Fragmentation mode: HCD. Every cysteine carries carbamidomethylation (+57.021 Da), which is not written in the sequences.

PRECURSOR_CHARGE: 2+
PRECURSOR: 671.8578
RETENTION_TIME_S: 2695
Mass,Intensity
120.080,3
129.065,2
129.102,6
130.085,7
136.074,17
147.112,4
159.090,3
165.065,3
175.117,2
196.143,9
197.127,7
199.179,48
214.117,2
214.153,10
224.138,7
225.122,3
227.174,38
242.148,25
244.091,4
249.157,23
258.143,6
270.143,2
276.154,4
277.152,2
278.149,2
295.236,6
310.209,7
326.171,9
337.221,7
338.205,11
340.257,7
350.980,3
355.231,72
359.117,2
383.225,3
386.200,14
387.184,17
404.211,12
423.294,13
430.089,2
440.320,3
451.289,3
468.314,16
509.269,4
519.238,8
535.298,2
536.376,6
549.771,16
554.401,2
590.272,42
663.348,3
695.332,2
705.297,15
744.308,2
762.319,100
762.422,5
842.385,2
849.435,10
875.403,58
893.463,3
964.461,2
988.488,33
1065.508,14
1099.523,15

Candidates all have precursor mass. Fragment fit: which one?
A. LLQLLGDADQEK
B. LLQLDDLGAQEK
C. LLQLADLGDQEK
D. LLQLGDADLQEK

The peptide is LLQLLGDADQEK (A). The number of matched b and y ions is 12 for A, 8 for B, 9 for C and 8 for D.

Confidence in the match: 99%
Ion assignments: 129.102 -> y1-H2O; 130.085 -> y1-NH3; 147.112 -> y1; 199.179 -> a2; 214.153 -> internal LQ-CO; 227.174 -> b2; 242.148 -> internal LQ; 244.091 -> internal DQ; 258.143 -> y2-H2O; 276.154 -> y2; 337.221 -> b3-H2O; 338.205 -> b3-NH3; 355.231 -> b3; 359.117 -> internal GDAD; 386.200 -> y3-H2O; 387.184 -> y3-NH3; 404.211 -> y3; 440.320 -> a4; 451.289 -> b4-NH3; 468.314 -> b4; 519.238 -> y4; 549.771 -> y10-H2O++; 590.272 -> y5; 663.348 -> prec-NH3++; 705.297 -> y6; 744.308 -> y7-H2O; 762.319 -> y7; 875.403 -> y8; 988.488 -> y9; 1099.523 -> y10-NH3